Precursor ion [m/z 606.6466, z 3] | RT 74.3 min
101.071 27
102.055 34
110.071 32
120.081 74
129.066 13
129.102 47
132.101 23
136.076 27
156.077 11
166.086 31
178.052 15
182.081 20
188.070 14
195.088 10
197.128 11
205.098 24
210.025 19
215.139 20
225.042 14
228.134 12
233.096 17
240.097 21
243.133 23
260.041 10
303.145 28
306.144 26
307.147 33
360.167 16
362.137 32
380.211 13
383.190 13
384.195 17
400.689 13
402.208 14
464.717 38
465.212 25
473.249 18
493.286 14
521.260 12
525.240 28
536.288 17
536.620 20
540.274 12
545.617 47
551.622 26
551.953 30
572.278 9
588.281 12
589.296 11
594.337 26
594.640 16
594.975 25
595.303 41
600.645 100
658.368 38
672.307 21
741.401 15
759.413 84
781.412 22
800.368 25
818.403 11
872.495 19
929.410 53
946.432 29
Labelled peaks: 600.645 is parent-H2O+++, 759.413 is y7, 120.081 is imm. F, 929.410 is b7-NH3, 658.368 is y6, 464.717 is b7-H2O++, 102.055 is imm. E, 110.071 is imm. H, 166.086 is y1, 946.432 is b7, 525.240 is b4-NH3, 303.145 is y2, 101.071 is a1, 465.212 is b7-NH3++, 800.368 is b6-NH3, 243.133 is int EI, 781.412 is y13++, 672.307 is b5-NH3, 240.097 is b2-NH3, 215.139 is int IT, 872.495 is y8, 473.249 is y4, 360.167 is y3, 741.401 is y7-H2O, 400.689 is b6-NH3++, 380.211 is y7++, 521.260 is b8-H2O++, 197.128 is int IT-H2O, 195.088 is int GH, 572.278 is b9-NH3++
Best candidate: QQERFQEITGKLGHF
Assignment confidence: 99%
Runners-up: nothing close
Mods: none; Calculated monoisotopic mass: 1816.9220 Da; Matched intensity: 56%; Cleavages seen: 8 of 14; Protein: HBS1-like protein (HBS1L, Q9Y450); Position in protein: 414-428; Species: Homo sapiens; Observed mass: 1816.918 Da; Stretches of unproven order: E3-E7, G10-K11

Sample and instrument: Organism of origin: Homo sapiens. The sample: material: prefrontal cortex, sarkosyl-insoluble filament extract; clinical group: FTLD-TDP type C; extract: sarkosyl-insoluble, chymotrypsin digest; fraction: 1. Protease for the digest: chymotrypsin. How were the spectra acquired? On Q Exactive Plus, using HCD.